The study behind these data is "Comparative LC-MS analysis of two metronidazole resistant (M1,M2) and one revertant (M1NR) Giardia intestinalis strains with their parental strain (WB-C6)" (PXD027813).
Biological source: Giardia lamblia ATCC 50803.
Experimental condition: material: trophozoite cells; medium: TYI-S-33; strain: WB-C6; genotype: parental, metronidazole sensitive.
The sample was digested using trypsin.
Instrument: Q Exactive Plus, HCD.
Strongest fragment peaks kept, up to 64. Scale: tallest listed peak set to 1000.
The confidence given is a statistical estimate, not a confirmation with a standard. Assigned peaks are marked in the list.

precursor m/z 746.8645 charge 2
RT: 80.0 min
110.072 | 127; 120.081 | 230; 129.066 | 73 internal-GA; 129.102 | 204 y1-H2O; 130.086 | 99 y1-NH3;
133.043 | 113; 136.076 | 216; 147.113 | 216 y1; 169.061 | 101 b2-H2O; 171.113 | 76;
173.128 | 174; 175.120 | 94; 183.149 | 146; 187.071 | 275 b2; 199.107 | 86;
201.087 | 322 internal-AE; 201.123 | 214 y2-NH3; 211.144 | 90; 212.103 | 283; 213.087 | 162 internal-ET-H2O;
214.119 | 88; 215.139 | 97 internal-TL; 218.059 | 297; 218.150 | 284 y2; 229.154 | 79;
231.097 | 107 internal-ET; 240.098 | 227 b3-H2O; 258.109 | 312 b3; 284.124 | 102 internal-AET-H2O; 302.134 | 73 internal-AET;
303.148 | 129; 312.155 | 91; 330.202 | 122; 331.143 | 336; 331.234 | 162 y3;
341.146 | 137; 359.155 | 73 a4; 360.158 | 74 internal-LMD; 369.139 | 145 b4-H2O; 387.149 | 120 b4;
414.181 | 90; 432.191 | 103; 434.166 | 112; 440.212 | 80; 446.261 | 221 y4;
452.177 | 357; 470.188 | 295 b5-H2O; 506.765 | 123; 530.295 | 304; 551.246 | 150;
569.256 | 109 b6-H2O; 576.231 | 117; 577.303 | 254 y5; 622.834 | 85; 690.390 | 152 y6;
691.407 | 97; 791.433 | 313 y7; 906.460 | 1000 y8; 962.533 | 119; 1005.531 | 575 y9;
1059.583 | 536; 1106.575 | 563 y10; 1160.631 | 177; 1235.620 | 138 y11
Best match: EGAETVDTLMDIAK (confidence 99%)
PTMs: none; Formula: C62H105N15O25S; Precursor mass error: +1.2 ppm; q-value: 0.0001; Protein: Phosphoglycerate kinase (GL50803_0090872, A8BGV6); Position in protein: 252-265; Organism: Giardia intestinalis; Observed mass: 1491.714 Da
Probably mixed in: C[+57.0215]GITPPDILYVSR, 2+, precursor 745.89. Ions: 175.120 (y1), 218.059 (b2), 331.143 (b3), 432.191 (b4), 962.533 (y8), 1059.583 (y9), 1160.631 (y10)